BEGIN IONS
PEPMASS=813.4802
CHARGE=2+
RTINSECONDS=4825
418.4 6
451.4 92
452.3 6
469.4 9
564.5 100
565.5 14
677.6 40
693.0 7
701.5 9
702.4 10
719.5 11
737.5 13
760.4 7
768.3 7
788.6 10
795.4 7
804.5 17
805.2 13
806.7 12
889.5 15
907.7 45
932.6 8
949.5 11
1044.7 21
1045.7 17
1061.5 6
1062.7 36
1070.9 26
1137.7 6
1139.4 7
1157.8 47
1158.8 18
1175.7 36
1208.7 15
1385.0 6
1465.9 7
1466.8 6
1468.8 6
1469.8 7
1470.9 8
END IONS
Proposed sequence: LQNLSYTEILK[TMTpro]
Certainty: 0.99
Molecular formula: C68[13C]7H125N15[15N]2O22
Monoisotopic mass: 1624.9361 Da
Error: +6.0 ppm
Explained intensity: 78%
Bond coverage: 8 of 10
Source protein: Engulfment and cell motility protein 1 (ELMO1, Q92556)
Observed mass: 1624.946 Da
Peak annotations:
| m/z | ion |
|---|---|
| 451.4 | y1 |
| 469.4 | b4 |
| 564.5 | y2 |
| 565.5 | y2 isotope |
| 677.6 | y3 |
| 693.0 | y9++ |
| 701.5 | b6-H2O |
| 702.4 | b6-NH3 |
| 719.5 | b6 |
| 788.6 | y4-H2O |
| 804.5 | precursor-H2O++ |
| 806.7 | y4 |
| 907.7 | y5 |
| 932.6 | b8-NH3 |
| 949.5 | b8 |
| 1044.7 | b9-H2O |
| 1062.7 | b9 |
| 1070.9 | y6 |
| 1157.8 | y7 |
| 1158.8 | y7 isotope |
| 1175.7 | b10 |
| 1385.0 | y9 |

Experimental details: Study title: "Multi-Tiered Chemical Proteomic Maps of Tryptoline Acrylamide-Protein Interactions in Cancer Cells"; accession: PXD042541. Sample from Homo sapiens. The sample: strain: Ramos; material: cells. Digest: trypsin. MS/MS fragmentation: CID. Fragment masses are of low resolution, good to about 0.5 m/z.